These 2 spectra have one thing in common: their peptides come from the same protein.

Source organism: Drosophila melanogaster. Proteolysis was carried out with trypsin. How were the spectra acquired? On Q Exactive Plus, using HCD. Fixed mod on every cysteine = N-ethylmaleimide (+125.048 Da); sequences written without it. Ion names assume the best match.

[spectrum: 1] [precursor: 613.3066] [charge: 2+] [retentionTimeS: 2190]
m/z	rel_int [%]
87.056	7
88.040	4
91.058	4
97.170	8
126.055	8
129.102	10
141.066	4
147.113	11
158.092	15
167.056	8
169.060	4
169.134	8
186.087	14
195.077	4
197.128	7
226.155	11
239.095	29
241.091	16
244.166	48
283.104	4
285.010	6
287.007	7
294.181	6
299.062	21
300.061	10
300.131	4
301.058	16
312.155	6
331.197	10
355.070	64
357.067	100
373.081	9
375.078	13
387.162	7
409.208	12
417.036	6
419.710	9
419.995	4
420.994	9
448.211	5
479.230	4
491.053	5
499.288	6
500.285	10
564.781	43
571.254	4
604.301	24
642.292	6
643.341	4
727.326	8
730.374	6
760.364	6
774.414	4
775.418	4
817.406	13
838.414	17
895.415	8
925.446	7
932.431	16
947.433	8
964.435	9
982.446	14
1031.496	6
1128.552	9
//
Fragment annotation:
147.113 y1
244.166 y2
331.197 y3
499.288 y5
643.341 y7
730.374 y8
817.406 y9
932.431 y10
1031.496 y11
1128.552 y12
564.781 y12++
294.181 b3
409.208 b4
727.326 b8
895.415 b10
982.446 b11
129.102 y1-H2O
226.155 y2-H2O
964.435 b11-H2O
604.301 prec-H2O++
312.155 internal PVD
88.040 immonium D
Proposed peptide: PPVDSSGSPASPK
Reliability: 99%

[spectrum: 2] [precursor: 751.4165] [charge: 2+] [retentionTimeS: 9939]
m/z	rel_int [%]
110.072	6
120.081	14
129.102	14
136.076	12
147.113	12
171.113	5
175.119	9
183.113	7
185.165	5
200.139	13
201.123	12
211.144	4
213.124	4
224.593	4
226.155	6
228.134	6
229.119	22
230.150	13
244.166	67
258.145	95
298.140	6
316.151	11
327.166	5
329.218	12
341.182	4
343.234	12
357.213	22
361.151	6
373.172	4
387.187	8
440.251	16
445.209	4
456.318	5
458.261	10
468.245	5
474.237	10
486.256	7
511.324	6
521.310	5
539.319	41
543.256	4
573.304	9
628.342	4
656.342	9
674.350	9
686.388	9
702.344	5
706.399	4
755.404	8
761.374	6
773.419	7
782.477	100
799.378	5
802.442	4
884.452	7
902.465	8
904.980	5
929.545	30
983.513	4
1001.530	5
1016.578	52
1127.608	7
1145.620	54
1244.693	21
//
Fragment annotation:
147.113 y1
244.166 y2
343.234 y3
456.318 y4
782.477 y8
929.545 y9
1016.578 y10
1145.620 y11
1244.693 y12
258.145 b3
357.213 b4
486.256 b5
129.102 y1-H2O
226.155 y2-H2O
1127.608 y11-H2O
468.245 b5-H2O
702.344 b7-H2O
230.150 a3
329.218 a4
458.261 a5
171.113 internal GI
201.123 internal VE-CO
229.119 internal VE
298.140 internal VES-H2O
316.151 internal VES
327.166 internal PTGA
440.251 internal PTGAL
539.319 internal PTGALV
120.081 immonium F
Proposed peptide: SGIVESFPTGALVPK
Reliability: 99%

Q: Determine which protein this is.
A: Tripeptidyl-peptidase 2 (TppII, Q9V6K1).

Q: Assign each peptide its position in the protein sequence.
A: SGIVESFPTGALVPK (91-105), PPVDSSGSPASPK (1172-1184).

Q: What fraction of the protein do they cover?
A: 2%, that is 28 of 1441 residues.